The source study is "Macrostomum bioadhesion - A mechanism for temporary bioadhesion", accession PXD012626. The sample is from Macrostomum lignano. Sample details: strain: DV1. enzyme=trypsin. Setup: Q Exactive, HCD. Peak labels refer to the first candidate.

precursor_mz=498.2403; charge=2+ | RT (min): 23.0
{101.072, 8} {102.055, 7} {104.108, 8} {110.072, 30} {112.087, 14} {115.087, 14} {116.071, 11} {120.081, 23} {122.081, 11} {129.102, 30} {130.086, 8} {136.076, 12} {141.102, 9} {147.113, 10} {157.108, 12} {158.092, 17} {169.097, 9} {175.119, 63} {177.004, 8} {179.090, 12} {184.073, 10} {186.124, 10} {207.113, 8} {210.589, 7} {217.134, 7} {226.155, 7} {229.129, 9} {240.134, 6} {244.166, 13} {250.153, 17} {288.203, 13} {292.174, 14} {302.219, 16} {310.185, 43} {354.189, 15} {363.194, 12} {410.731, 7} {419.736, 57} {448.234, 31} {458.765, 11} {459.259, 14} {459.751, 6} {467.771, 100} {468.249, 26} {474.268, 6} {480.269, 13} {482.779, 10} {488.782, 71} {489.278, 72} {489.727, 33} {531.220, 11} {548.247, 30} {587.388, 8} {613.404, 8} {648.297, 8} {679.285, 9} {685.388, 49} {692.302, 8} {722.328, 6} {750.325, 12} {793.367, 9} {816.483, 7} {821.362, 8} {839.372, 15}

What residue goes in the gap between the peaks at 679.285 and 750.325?
The match is alanine (A): gap 71.040, residue mass 71.037.

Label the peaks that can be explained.
y1 +R 175.119; y4 +MAA 448.234; y6 +ED 692.302; y7 +F 839.372; b4 548.247; b5 +M 679.285; b6 +A 750.325; b7 +A 821.362; y1-H2O 157.108; y1-NH3 158.092; y2-NH3 229.129; b4-NH3 531.220; a6 722.328; a7 793.367; parent-NH3 2+ 489.727; imm. E 102.055; imm. R-NH3 112.087; imm. F 120.081

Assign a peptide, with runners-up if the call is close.
RFEDMAAR 99%